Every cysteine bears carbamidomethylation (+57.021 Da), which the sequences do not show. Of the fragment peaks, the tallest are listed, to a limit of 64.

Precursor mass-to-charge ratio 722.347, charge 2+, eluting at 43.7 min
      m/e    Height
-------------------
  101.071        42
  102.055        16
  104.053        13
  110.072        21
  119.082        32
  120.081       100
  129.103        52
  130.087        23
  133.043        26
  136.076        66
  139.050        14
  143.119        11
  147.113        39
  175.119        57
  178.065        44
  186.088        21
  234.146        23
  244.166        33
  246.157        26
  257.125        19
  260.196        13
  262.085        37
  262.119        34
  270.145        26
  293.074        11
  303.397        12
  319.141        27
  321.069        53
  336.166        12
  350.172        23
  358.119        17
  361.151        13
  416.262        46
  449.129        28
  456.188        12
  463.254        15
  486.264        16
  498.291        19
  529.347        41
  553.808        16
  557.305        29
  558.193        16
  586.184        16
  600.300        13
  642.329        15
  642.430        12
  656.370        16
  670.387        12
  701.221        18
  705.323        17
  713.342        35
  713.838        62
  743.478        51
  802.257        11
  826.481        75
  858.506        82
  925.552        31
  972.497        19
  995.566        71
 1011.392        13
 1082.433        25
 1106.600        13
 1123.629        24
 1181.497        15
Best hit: CCQHDTILGIAR
Assignment confidence: 99%
Elemental formula: C58H98N20O19S2
Theoretical neutral mass: 1442.6759 Da
Explained intensity: 43%
Source protein: Colipase (Clps, Q9CQC2)
Stretches of unproven order: G9-I10
Peaks accounted for:
y8: 858.506
y9: 995.566
parent-NH3++: 713.838
y1: 175.119
b2: 321.069
y7: 743.478
y4: 416.262
imm. Q: 101.071
y5: 529.347
parent-H2O++: 713.342
b3: 449.129
a1: 133.043
y2: 246.157
y10: 1123.629
imm. H: 110.072
y9++: 498.291
b5: 701.221
b4: 586.184
a4: 558.193
y11++: 642.329
y10-NH3: 1106.600
y6: 642.430
b6: 802.257
a2: 293.074

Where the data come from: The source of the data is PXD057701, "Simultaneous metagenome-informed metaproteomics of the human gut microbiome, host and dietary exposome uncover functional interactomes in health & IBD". The study covers Homo sapiens and Mus musculus. The proteins underwent trypsin digestion. These are HCD spectra.